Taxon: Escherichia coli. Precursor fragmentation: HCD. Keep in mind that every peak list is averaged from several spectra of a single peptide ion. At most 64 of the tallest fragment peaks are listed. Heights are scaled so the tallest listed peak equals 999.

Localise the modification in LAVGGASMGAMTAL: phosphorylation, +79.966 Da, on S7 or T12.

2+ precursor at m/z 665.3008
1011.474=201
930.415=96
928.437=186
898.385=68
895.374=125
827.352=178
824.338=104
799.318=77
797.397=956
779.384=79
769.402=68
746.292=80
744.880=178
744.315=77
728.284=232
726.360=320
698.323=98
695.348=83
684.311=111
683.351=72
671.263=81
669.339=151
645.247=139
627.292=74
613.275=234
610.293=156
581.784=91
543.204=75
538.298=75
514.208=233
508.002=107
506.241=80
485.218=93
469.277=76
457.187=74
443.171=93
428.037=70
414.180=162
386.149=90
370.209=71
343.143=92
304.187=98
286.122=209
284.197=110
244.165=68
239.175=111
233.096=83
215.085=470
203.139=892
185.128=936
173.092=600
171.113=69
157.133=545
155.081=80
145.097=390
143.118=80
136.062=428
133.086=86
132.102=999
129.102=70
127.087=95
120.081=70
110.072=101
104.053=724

The signal assigned to y3 at 304.187, b9 at 824.338 and b10 at 895.374 is compatible with S7 and not with T12. It is on S7, making the peptide LAVGGAS[+79.9663]MGAMTAL.

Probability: 99%
Assigned peaks: y1 (132.10); y2 (203.14); y3 (304.19); b2 (185.13); b3 (284.20); b6 (469.28); b9 (824.34); b10 (895.37); b7-H3PO4 (538.30); b8-H3PO4 (669.34); b9-H3PO4 (726.36); b10-H3PO4 (797.40); b11-H3PO4 (928.44); a2 (157.13); internal AV-CO (143.12); internal TA-CO (145.10); internal TA-H2O (155.08); internal AV (171.11); internal TA (173.09); internal MT-H2O (215.09); internal MT (233.10); imm M (104.05)